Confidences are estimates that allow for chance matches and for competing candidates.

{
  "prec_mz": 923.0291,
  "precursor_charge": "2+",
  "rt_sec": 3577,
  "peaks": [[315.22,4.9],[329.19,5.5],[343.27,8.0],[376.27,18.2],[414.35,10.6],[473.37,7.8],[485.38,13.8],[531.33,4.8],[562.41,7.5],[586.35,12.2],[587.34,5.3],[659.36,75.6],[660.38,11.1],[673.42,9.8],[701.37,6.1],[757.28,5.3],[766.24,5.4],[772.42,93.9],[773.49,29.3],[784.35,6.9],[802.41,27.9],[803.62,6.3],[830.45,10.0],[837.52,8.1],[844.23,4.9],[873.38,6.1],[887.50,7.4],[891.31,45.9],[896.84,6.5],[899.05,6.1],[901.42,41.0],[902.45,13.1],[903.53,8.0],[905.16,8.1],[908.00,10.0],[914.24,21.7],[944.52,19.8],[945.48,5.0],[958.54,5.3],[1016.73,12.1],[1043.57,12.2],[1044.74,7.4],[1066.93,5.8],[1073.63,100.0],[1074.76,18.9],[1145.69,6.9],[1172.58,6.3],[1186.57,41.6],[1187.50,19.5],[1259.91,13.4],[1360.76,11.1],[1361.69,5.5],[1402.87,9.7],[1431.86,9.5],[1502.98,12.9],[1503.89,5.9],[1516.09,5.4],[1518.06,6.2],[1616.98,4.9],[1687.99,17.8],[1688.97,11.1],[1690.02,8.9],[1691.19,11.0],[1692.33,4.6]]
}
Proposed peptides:
1. (+229.16)-LAATSEVGDLPWK(+229.16)	99%
Theoretical neutral mass: 1844.0449 Da
Matched intensity: 72%
Organism: Homo sapiens
Residues whose order the peaks leave open: none
What each peak is:
mz,ion
315.22,a1
343.27,b1
376.27,y1
414.35,b2
485.38,b3
562.41,y2
586.35,b4
587.34,b4 M+1
659.36,y3
660.38,y3 M+1
673.42,b5
772.42,y4
773.49,y4 M+1
784.35,b6-H2O
802.41,b6
887.50,y5
901.42,b7
902.45,b7 M+1
914.24,precursor-H2O²⁺
944.52,y6
945.48,y6 M+1
958.54,b8
1043.57,y7
1044.74,y7 M+1
1073.63,b9
1074.76,b9 M+1
1172.58,y8
1186.57,b10
1187.50,b10 M+1
1360.76,y10
1361.69,y10 M+1
1431.86,y11
1502.98,y12
1503.89,y12 M+1

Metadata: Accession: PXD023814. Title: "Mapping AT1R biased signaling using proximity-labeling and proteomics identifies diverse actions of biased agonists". In terms of species, the sample is from Homo sapiens. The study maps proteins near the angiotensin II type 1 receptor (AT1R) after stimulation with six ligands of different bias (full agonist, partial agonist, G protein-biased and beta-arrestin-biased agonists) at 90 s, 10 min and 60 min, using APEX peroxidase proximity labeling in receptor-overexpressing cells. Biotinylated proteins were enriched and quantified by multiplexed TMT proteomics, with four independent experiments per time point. The sample: material: cells (streptavidin-enriched proximity-labeled proteins); genotype: doxycycline-inducible AT1R-APEX overexpression; extract: biotin-streptavidin enrichment; method: TMT multiplexed labeling, Orbitrap. The proteins had been digested by trypsin. The fragments were produced by CID. The fragment scans are low resolution (about ±0.5 m/z).